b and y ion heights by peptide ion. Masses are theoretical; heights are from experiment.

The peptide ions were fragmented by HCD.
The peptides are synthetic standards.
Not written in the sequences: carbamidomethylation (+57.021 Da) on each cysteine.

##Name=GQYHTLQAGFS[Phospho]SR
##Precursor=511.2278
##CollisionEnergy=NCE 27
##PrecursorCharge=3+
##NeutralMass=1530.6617
MZ	RA	label
175.119	40	y1
186.087	40	b2
262.151	30	y2
317.123	20	y5++
350.674	30	b6++
352.642	24	y6++
414.704	33	b7++
429.149	28	y3
587.257	28	b5
633.239	90	y5
673.798	22	y11++
700.341	54	b6
704.276	100	y6
828.400	52	b7
899.437	12	b8

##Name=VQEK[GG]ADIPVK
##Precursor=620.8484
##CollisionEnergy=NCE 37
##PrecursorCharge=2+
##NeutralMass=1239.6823
MZ	RA	label
147.113	33	y1
228.134	29	b2
246.181	13	y2
343.234	100	y3
357.177	5	b3
442.764	2	y7++
456.318	38	y4
571.345	10	y5
599.315	2	b4
642.382	24	y6
670.352	1	b5
785.379	3	b6
884.520	10	y7
898.463	3	b7
1013.563	20	y8
1141.621	2	y9

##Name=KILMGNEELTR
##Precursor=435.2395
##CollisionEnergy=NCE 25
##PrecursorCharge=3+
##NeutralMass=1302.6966
MZ	RA	label
175.119	14	y1
195.129	6	y3++
242.186	6	b2
276.167	50	y2
355.270	24	b3
381.193	2	y6++
389.251	100	y3
393.713	4	b7++
475.224	3	y8++
486.311	20	b4
518.293	53	y4
543.332	11	b5
647.336	16	y5
657.375	13	b6
761.379	2	y6
786.418	14	b7
818.400	5	y7
915.460	6	b8

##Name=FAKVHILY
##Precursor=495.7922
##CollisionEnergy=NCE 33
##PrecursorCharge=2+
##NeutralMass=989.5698
MZ	RA	label
182.081	37	y1
219.113	20	b2
292.171	21	b5++
295.165	41	y2
347.208	5	b3
348.713	40	b6++
386.739	4	y6++
405.255	14	b7++
422.258	6	y7++
446.276	10	b4
545.308	9	y4
583.335	100	b5
644.377	4	y5
696.419	49	b6
772.472	15	y6
809.503	6	b7
843.509	11	y7

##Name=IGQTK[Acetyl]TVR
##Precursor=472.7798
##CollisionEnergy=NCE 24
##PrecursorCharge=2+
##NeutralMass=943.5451
MZ	RA	label
171.113	22	b2
175.119	14	y1
273.174	1	y4++
274.187	9	y2
299.171	22	b3
323.698	3	y5++
375.235	27	y3
387.727	49	y6++
400.219	7	b4
416.238	20	y7++
545.341	27	y4
570.325	3	b5
646.388	72	y5
671.372	1	b6
770.441	1	b7
774.447	30	y6
831.468	100	y7

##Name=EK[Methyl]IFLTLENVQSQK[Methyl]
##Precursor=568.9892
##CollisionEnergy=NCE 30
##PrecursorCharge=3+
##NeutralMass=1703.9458
MZ	RA	label
161.128	13	y1
272.160	15	b2
289.187	9	y2
302.177	2	y5++
373.726	10	b6++
376.219	46	y3
385.245	16	b3
504.278	90	y4
532.313	26	b4
551.811	3	b9++
601.345	8	b10++
603.346	41	y5
645.397	41	b5
717.389	100	y6
746.445	55	b6
846.432	60	y7
859.529	27	b7
959.516	13	y8
988.571	19	b8
1060.563	3	y9
1102.614	21	b9